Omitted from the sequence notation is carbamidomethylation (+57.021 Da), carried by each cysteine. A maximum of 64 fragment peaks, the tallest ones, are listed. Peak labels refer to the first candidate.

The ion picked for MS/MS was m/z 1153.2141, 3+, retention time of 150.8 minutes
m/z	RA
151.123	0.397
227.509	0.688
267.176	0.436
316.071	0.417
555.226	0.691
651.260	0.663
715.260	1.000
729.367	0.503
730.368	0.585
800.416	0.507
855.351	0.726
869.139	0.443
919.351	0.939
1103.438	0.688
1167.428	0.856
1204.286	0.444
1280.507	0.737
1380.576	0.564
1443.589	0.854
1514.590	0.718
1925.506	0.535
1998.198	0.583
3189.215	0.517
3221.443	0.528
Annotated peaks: {"555.226": "y4", "651.260": "y5-CH4SO", "715.260": "y5", "729.367": "b7-NH3", "855.351": "y7-CH4SO", "919.351": "y7", "1167.428": "y9", "1280.507": "y10", "1443.589": "y11", "1514.590": "y12"}
Top candidate: SLGLNNFASGILGGVTGGVTQAYLTM(ox)GFCTCM(ox)K (confidence 60%) / anything else (confidence 40%)
Measured neutral mass: 3456.620 Da

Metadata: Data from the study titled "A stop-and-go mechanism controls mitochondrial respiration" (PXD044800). The sample derives from Saccharomyces cerevisiae. Recorded for this sample: material: mitochondria. The proteins had been digested by trypsin. The instrument in this experiment was Orbitrap Exploris 480.